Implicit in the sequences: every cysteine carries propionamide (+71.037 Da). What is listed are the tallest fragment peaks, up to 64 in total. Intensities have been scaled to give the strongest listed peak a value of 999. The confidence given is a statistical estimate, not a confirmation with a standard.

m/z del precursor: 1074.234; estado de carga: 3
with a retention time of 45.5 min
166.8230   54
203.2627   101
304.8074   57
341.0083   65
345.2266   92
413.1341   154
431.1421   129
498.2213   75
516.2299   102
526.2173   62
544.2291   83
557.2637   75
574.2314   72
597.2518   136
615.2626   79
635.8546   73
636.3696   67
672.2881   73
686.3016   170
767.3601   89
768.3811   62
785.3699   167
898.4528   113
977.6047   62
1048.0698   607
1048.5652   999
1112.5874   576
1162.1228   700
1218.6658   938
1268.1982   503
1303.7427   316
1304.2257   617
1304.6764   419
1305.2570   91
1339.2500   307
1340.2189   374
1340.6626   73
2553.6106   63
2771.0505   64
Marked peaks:
m/z 345.2266: y3 +GLR
m/z 635.8546: y11++
m/z 1048.0698: y20++
m/z 1112.5874: y21++ +E
m/z 1162.1228: y22++ +V
m/z 1218.6658: y23++ +I
m/z 1268.1982: y24++ +V
m/z 1339.2500: y26++ +AA
m/z 431.1421: b4
m/z 544.2291: b5 +I
m/z 615.2626: b6 +A
m/z 686.3016: b7 +A
m/z 785.3699: b8 +V
m/z 898.4528: b9 +I
m/z 413.1341: b4-H2O
m/z 526.2173: b5-H2O
m/z 597.2518: b6-H2O
m/z 767.3601: b8-H2O
m/z 1304.6764: b13-H2O
m/z 516.2299: a5
m/z 1048.5652: y20++ iso1
Match: EGEDIAAVIVEPVAGNMGVVPPREGFLEGLR, 0.90
Molecular formula: C142H230N38O45S
Matched intensity: 73%
Cleavages seen: 10 of 30
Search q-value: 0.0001
Measured neutral mass: 3219.680 Da

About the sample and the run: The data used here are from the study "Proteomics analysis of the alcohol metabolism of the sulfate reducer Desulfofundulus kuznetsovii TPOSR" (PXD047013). The sample was sourced from Desulfofundulus sp. TPOSR. Conditions of this sample: strain: TPOSR (DSM 110707); genome: GCF_011393055.1; material: cells; treatment: lactate (20 mM) as electron donor; time: mid-exponential phase. Digestion enzyme: trypsin. The spectra come from Orbitrap Exploris 480, and fragmentation was by HCD.